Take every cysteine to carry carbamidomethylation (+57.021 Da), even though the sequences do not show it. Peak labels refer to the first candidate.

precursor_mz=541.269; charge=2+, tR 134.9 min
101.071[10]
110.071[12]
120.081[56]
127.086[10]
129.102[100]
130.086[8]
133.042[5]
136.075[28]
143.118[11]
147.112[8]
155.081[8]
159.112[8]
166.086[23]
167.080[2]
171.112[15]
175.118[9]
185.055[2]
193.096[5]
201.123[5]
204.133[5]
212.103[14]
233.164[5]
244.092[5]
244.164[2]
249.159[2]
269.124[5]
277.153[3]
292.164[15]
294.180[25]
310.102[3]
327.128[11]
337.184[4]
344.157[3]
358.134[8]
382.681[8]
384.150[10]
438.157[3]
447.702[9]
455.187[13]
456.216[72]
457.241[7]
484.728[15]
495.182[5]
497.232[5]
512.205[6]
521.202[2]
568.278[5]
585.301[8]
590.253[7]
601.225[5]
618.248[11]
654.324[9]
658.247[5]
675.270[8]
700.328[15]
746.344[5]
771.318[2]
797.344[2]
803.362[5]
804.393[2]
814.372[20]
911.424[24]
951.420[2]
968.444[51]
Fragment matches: 166.086: y1 +F, 294.180: y2 +K, 457.241: y3 +Y, 585.301: y4 +Q, 700.328: y5 +D, 814.372: y6 +N, 911.424: y7 +P, 456.216: y7²⁺, 968.444: y8 +G, 484.728: y8²⁺, 171.112: b2 +LG, 497.232: b5 +PND, 277.153: y2-NH3, 568.278: y4-NH3, 797.344: y6-NH3, 447.702: y7-NH3²⁺, 951.420: y8-NH3, 143.118: a2, 127.086: int GP-CO, 155.081: int GP, 212.103: int PN, 244.092: int DQ, 269.124: int GPN, 292.164: int YK, 327.128: int PND, 358.134: int NDQ, 384.150: int GPND, 455.187: int PNDQ, 618.248: int PNDQY, 746.344: int PNDQYK, 101.071: immonium Q, 120.081: immonium F, 136.075: immonium Y
Suggested sequence: LGPNDQYKF (0.99)
Elemental formula: C50H72N12O15
Theoretical neutral mass: 1080.5240 Da
Intensity explained: 67%
Protein's organism: Homo sapiens
Order taken from the database: none

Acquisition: Sampled organism(s): Homo sapiens. Fragmentation type: HCD.